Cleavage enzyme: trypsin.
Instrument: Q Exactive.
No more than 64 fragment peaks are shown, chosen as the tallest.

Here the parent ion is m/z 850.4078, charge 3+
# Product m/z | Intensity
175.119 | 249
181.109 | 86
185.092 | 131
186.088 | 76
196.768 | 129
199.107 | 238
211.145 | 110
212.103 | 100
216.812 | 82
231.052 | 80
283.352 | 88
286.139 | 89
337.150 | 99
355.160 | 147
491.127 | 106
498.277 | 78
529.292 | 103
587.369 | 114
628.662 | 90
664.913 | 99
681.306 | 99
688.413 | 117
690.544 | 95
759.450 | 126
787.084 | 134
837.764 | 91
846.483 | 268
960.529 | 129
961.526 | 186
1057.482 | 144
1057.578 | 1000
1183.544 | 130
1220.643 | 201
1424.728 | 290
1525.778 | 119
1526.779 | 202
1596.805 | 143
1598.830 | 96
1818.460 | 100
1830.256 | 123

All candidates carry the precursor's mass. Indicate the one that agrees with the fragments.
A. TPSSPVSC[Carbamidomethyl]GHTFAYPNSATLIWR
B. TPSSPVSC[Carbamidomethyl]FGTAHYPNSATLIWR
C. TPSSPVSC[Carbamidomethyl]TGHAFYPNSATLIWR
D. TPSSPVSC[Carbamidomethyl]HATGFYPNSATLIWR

D: TPSSPVSC[Carbamidomethyl]HATGFYPNSATLIWR.

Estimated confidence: 90%
Fragment annotation:
175.119  y1
587.369  y4
688.413  y5
759.450  y6
846.483  y7
960.529  y8
1057.578  y9
529.292  y9^2
1220.643  y10
1424.728  y12
1525.778  y13
1596.805  y14
199.107  b2
286.139  b3
355.160  b4-H2O
185.092  PS internal
212.103  PN internal
1526.779  y13+i